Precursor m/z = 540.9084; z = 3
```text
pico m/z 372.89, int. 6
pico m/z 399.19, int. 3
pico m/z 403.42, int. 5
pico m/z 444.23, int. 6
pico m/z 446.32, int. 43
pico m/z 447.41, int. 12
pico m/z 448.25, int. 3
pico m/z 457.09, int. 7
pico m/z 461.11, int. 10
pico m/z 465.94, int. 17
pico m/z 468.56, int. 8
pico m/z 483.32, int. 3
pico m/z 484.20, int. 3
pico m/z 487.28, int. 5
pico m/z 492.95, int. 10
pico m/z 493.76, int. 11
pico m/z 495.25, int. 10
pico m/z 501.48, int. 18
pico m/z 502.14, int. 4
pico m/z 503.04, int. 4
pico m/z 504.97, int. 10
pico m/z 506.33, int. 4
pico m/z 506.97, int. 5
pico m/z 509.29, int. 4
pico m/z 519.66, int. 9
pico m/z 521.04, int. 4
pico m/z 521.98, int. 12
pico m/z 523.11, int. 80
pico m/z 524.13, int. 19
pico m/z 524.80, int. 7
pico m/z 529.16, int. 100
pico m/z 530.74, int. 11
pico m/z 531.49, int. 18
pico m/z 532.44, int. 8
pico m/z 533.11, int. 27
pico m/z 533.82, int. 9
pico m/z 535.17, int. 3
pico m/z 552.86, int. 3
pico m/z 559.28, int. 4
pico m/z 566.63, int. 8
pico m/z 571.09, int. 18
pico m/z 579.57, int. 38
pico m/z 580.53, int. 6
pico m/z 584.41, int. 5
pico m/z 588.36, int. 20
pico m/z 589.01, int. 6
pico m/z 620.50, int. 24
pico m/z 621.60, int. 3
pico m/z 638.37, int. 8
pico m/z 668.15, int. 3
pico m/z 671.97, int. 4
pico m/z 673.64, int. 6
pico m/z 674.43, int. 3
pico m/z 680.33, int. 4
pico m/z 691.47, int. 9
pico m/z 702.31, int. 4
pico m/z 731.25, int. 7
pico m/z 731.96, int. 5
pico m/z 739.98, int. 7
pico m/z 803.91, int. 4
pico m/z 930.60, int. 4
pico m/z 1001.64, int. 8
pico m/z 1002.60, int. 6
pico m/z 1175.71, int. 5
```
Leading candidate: AADDQKDDAASSPSSR [very strong, 99%]
Chemical formula: C62H101N21O30; Theoretical neutral mass: 1619.7023 Da; Explained intensity: 31%; Backbone bonds with an ion: 4 of 15; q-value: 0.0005; From protein: Alpha/beta hydrolase fold-5 domain-containing protein (SELMODRAFT_445559, D8SJJ6)
Fragment ions: 446.32 -> y4, 579.57 -> b12-H2O²⁺, 620.50 -> y6, 588.36 -> b12²⁺, 501.48 -> b10²⁺ or b5, 465.94 -> b9²⁺, 447.41 -> y4 13C, 493.76 -> y14³⁺, 691.47 -> y7, 1001.64 -> b10, 739.98 -> y14²⁺, 1002.60 -> b10 13C, 1175.71 -> b12, 930.60 -> b9, 483.32 -> b5-H2O, 621.60 -> y6 13C

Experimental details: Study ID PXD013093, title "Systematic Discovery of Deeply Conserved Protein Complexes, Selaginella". Species: Selaginella moellendorffii. Experimental condition: run type: fraction series; material: green tissue; extract: native protein extract, size exclusion chromatography; fraction: SEC fraction 23. The proteins were cleaved with trypsin. Spectrometer: Orbitrap Fusion Lumos. Low-resolution MS/MS; allow 0.5 m/z on fragment masses.